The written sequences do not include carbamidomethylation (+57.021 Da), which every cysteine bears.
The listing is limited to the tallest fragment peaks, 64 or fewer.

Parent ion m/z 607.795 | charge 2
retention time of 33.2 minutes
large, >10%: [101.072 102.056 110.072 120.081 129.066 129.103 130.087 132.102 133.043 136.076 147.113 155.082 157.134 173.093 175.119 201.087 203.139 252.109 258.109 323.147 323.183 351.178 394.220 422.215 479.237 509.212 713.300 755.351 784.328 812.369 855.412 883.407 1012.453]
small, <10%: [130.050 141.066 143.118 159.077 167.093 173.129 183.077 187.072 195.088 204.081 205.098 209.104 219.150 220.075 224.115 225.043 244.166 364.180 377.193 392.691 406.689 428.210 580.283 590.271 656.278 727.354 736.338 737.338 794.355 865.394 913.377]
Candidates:
1. VGGHAGEFGAEAL (prob. 99%)
Elemental formula: C53H79N15O18 | Intensity explained: 77% | Neutral mass: 1213.575 Da | Specificity: one end was not made by the enzyme
Identified fragments: 101.072 is int. AG-28, 102.056 is immonium E, 110.072 is immonium H, 120.081 is immonium F, 129.066 is int. AG, 129.103 is a2, 132.102 is y1, 159.077 is int. GE-28, 167.093 is int. GH-28, 173.093 is int. AE-28, 183.077 is int. AE-18, 187.072 is int. GE, 195.088 is int. GH, 201.087 is int. AE, 203.139 is y2, 205.098 is int. FG, 209.104 is int. HA, 252.109 is int. GGH, 258.109 is int. AGE, 323.147 is int. GGHA, 323.183 is a4, 351.178 is b4, 394.220 is a5, 406.689 is b9(2+), 422.215 is b5, 479.237 is b6, 590.271 is b7-18, 727.354 is a8, 737.338 is b8-18, 755.351 is b8, 794.355 is b9-18, 812.369 is b9, 855.412 is a10, 865.394 is b10-18, 883.407 is b10, 1012.453 is b11

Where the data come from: Sample origin: Equus caballus. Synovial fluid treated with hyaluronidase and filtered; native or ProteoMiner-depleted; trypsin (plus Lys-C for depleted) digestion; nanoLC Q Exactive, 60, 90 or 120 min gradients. Recorded for this sample: material: synovial fluid; extract: native (no depletion). Enzymatic digestion was performed using trypsin. Instrument for these spectra: Q Exactive.